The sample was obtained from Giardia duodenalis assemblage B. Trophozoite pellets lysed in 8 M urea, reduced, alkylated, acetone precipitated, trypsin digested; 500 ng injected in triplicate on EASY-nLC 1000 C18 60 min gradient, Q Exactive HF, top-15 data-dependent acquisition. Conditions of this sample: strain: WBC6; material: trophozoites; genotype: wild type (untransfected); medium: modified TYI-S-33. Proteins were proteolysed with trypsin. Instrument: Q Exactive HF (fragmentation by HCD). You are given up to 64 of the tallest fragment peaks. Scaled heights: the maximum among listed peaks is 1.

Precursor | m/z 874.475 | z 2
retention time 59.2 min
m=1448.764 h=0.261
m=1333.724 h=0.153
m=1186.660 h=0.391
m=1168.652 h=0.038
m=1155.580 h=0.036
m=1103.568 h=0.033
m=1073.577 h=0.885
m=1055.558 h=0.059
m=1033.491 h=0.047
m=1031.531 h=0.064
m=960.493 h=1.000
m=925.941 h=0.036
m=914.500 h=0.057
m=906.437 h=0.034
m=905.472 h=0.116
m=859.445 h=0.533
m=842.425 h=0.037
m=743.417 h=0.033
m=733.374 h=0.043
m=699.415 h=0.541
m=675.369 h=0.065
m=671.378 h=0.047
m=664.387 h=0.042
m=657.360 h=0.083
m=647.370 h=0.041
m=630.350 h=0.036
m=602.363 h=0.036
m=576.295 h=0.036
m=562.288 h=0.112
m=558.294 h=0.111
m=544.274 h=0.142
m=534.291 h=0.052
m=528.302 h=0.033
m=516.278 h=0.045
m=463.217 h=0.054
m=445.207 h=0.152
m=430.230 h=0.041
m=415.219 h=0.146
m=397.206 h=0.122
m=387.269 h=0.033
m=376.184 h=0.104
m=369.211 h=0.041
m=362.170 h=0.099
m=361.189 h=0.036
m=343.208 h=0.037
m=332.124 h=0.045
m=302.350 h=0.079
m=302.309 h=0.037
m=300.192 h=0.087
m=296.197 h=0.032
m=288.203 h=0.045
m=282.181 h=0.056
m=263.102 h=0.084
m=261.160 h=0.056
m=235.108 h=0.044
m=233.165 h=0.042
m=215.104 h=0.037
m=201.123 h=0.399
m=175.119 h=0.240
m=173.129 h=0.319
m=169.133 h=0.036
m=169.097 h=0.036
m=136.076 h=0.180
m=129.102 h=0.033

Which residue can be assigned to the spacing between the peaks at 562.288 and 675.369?
The step is 113.081; leucine or isoleucine (L/I) has residue mass 113.084 and matches it.

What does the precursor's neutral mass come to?
The neutral mass is 1746.935 Da, from (m/z − 1.00728) × 2.

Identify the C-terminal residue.
R, arginine.

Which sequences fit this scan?
SLVDFLLTC[+57.0215]PSQVIR 0.99

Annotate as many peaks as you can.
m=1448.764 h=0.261 [y12]
m=1333.724 h=0.153 [y11]
m=1186.660 h=0.391 [y10]
m=1168.652 h=0.038 [y10-18]
m=1155.580 h=0.036 [none]
m=1103.568 h=0.033 [none]
m=1073.577 h=0.885 [y9]
m=1055.558 h=0.059 [y9-18]
m=1033.491 h=0.047 [none]
m=1031.531 h=0.064 [b9-18]
m=960.493 h=1.000 [y8]
m=925.941 h=0.036 [none]
m=914.500 h=0.057 [none]
m=906.437 h=0.034 [none]
m=905.472 h=0.116 [none]
m=859.445 h=0.533 [y7]
m=842.425 h=0.037 [y7-17]
m=743.417 h=0.033 [none]
m=733.374 h=0.043 [none]
m=699.415 h=0.541 [y6]
m=675.369 h=0.065 [b6]
m=671.378 h=0.047 [none]
m=664.387 h=0.042 [none]
m=657.360 h=0.083 [b6-18]
m=647.370 h=0.041 [none]
m=630.350 h=0.036 [none]
m=602.363 h=0.036 [y5]
m=576.295 h=0.036 [none]
m=562.288 h=0.112 [b5]
m=558.294 h=0.111 [none]
m=544.274 h=0.142 [b5-18]
m=534.291 h=0.052 [a5]
m=528.302 h=0.033 [none]
m=516.278 h=0.045 [none]
m=463.217 h=0.054 [none]
m=445.207 h=0.152 [none]
m=430.230 h=0.041 [y7^2]
m=415.219 h=0.146 [b4]
m=397.206 h=0.122 [b4-18]
m=387.269 h=0.033 [y3]
m=376.184 h=0.104 [internal DFL]
m=369.211 h=0.041 [none]
m=362.170 h=0.099 [internal VDF]
m=361.189 h=0.036 [none]
m=343.208 h=0.037 [none]
m=332.124 h=0.045 [none]
m=302.350 h=0.079 [none]
m=302.309 h=0.037 [none]
m=300.192 h=0.087 [b3]
m=296.197 h=0.032 [none]
m=288.203 h=0.045 [y2]
m=282.181 h=0.056 [b3-18]
m=263.102 h=0.084 [internal DF]
m=261.160 h=0.056 [internal FL]
m=235.108 h=0.044 [internal DF-28]
m=233.165 h=0.042 [internal FL-28]
m=215.104 h=0.037 [internal VD]
m=201.123 h=0.399 [b2]
m=175.119 h=0.240 [y1]
m=173.129 h=0.319 [a2]
m=169.133 h=0.036 [none]
m=169.097 h=0.036 [none]
m=136.076 h=0.180 [none]
m=129.102 h=0.033 [none]

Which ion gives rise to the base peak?
m/z 960.493 is y8: the last 8 residues (TCPSQVIR), charge 1+.

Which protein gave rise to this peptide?
Aminoacyl-histidine dipeptidase (QR46_4897, A0A132NM51), residues 336 to 350.

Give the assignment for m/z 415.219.
The annotation at m/z 415.219 is b4, which stands for the first 4 residues (SLVD), charge 1+.